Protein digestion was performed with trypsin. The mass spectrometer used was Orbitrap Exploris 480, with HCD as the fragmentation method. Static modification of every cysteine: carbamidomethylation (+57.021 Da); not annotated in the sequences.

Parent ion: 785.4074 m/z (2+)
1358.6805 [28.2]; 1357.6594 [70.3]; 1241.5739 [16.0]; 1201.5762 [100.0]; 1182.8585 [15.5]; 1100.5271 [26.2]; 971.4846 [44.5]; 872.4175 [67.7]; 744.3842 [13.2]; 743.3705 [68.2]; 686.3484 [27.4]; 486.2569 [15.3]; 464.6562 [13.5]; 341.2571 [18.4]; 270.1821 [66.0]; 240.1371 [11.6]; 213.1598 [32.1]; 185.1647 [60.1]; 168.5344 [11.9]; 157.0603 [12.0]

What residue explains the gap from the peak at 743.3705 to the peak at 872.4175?
A gap of 129.0470 fits glutamate (E), residue mass 129.0426.

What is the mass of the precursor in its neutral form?
Multiplying (m/z − 1.00728) by 2 gives a neutral mass of 1568.800 Da.

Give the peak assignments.
y11 at 1201.5762; y13 at 1357.6594; y7 at 743.3705; y8 at 872.4175; b3 at 270.1821; a2 at 185.1647; y9 at 971.4846; b2 at 213.1598; y6 at 686.3484; y10 at 1100.5271

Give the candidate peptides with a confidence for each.
* IVGVTEVEGPSTPER: very high, 99%

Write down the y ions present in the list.
y6, y7, y8, y9, y10, y11 and y13.

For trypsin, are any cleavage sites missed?
There are none.

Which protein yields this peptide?
Spectrin beta chain (RvY_15494-1, A0A1D1VWP1, Ramazzottius varieornatus), residues 2177 to 2191.

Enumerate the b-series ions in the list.
b2 and b3.